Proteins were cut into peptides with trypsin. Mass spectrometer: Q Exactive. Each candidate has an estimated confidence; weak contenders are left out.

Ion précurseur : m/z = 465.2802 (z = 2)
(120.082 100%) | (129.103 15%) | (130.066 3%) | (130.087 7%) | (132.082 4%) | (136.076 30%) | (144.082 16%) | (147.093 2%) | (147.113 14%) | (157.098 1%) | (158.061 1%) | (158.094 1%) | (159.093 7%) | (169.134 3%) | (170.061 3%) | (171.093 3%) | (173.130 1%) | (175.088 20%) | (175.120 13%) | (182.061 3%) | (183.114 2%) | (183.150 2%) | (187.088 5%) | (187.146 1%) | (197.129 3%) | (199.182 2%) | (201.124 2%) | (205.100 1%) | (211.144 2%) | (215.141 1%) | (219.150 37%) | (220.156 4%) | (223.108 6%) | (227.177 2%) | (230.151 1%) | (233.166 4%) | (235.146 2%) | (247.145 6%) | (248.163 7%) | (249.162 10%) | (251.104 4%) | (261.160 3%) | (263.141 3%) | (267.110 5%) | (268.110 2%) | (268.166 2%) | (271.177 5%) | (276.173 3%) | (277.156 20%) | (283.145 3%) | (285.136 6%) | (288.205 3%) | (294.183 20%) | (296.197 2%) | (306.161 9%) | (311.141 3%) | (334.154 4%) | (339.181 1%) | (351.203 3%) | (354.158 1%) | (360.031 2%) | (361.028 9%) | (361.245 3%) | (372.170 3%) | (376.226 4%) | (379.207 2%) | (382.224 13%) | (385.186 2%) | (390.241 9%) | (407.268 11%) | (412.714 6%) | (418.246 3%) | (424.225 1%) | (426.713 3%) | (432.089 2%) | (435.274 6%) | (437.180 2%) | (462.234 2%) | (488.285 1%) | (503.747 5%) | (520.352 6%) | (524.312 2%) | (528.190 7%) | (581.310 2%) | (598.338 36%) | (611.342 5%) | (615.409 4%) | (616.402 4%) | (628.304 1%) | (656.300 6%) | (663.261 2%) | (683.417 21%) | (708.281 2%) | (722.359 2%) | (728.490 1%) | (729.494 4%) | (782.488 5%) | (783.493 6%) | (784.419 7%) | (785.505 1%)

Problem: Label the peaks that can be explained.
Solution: 147.11 y1+; 294.18 y2+; 407.27 y3+; 520.35 y4+; 683.42 y5+; 782.49 y6+; 247.15 b2+; 129.10 y1-H2O+; 130.09 y1-NH3+; 276.17 y2-H2O+; 277.16 y2-NH3+; 390.24 y3-NH3+; 219.15 a2+; 199.18 internal-LL-CO; 227.18 internal-LL; 233.17 internal-LF-CO; 235.15 internal-VY-CO; 261.16 internal-LF; 263.14 internal-VY; 376.23 internal-VYL; 120.08 Imm-F; 136.08 Imm-Y; 220.16 a2+ M+1

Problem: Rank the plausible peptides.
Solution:
1. FVYLLFK | confident, 99%